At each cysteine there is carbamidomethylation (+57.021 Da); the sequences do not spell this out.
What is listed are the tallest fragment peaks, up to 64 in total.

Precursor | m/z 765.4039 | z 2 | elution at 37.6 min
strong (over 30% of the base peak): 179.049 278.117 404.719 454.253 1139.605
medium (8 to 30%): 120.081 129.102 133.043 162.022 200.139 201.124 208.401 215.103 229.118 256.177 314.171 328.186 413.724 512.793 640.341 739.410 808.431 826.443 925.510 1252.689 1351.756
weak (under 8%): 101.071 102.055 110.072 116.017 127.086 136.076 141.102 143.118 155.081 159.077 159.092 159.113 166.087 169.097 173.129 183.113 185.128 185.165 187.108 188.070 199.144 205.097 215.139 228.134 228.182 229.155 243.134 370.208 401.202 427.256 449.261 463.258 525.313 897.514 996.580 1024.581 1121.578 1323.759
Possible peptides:
#1 RVPTADVSVVDLVC (prob. 0.99)
Mods: only the fixed ones; Molecular formula: C65H112N18O22S; Calculated monoisotopic mass: 1528.7919 Da; Precursor error: +0.9 ppm; Share of listed intensity explained: 78%; Bond coverage: 10 of 13; Observed mass: 1528.793 Da; Order not fixed by the main ion series: R1-V2, P3-A5
Ion assignments: 133.043 is Imm-C(cam), 159.113 is internal VS-CO, 169.097 is internal VS-H2O, 179.049 is y1+, 187.108 is internal VS, 199.144 is internal VV, 201.124 is internal DL-CO, 215.103 is internal DV, 228.182 is a2+, 229.118 is internal DL, 256.177 is b2+, 278.117 is y2+, 314.171 is internal VVD, 328.186 is internal VDL, 370.208 is b7++, 401.202 is internal DVSV, 404.719 is b8-H2O++, 413.724 is b8++, 427.256 is internal VVDL, 454.253 is b9-H2O++, 463.258 is b9++, 512.793 is b10++, 525.313 is b5+, 640.341 is b6+, 739.410 is b7+, 808.431 is b8-H2O+, 826.443 is b8+, 897.514 is a9+, 925.510 is b9+, 996.580 is a10+, 1024.581 is b10+, 1139.605 is b11+, 1252.689 is b12+, 1323.759 is a13+, 1351.756 is b13+

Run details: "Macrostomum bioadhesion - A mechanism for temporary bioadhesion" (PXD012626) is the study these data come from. Source organism: Macrostomum lignano. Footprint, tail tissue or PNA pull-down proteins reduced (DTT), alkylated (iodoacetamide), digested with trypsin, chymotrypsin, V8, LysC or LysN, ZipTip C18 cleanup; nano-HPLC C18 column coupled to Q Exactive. Conditions of this sample: strain: DV1; material: adhesive footprints. Digest: chymotrypsin. Peptides were fragmented with HCD and the spectra were recorded on Q Exactive.